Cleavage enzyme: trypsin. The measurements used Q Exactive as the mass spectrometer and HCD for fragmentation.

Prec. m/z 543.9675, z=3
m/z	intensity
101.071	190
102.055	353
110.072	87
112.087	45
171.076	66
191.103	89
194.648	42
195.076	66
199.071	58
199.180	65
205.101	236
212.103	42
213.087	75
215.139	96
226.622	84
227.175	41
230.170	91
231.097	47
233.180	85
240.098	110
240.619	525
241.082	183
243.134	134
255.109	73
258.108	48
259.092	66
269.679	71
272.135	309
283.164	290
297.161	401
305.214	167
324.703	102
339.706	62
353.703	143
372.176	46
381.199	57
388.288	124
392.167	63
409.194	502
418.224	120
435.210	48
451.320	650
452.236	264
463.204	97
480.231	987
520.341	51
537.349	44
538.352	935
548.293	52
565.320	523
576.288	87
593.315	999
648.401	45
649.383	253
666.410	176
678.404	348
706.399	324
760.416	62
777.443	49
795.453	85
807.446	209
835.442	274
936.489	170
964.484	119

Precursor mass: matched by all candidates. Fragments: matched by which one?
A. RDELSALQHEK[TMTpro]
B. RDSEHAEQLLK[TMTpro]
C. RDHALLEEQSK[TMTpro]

It is C, RDHALLEEQSK[TMTpro]. Matched fragment ions of the b and y series: 2 for A, 2 for B and 17 for C.

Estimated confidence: 99%
Identified fragments:
imm Q: 101.07
imm E: 102.06
imm H: 110.07
imm R-NH3: 112.09
int(LL-CO): 199.18
b3++: 205.10
int(LE-CO): 215.14
int(LL): 227.18
int(EE-CO): 231.10
int(EQ-H2O): 240.10
b4++: 240.62
int(EE-H2O): 241.08
int(LE): 243.13
b2-NH3: 255.11
int(EQ): 258.11
int(EE): 259.09
y2++: 269.68
b2: 272.14
b5++: 297.16
whole tag: 305.21
y3-H2O++: 324.70
b6++: 353.70
int(LEE): 372.18
a3: 381.20
b3-NH3: 392.17
b3: 409.19
b7++: 418.22
y1: 451.32
a4: 452.24
b4-NH3: 463.20
b4: 480.23
y2-H2O: 520.34
y2: 538.35
a5: 565.32
b5-NH3: 576.29
b5: 593.32
y3-H2O: 648.40
y3-NH3: 649.38
y3: 666.41
a6: 678.40
b6: 706.40
y4-H2O: 777.44
y4: 795.45
a7: 807.45
b7: 835.44
a8: 936.49
b8: 964.48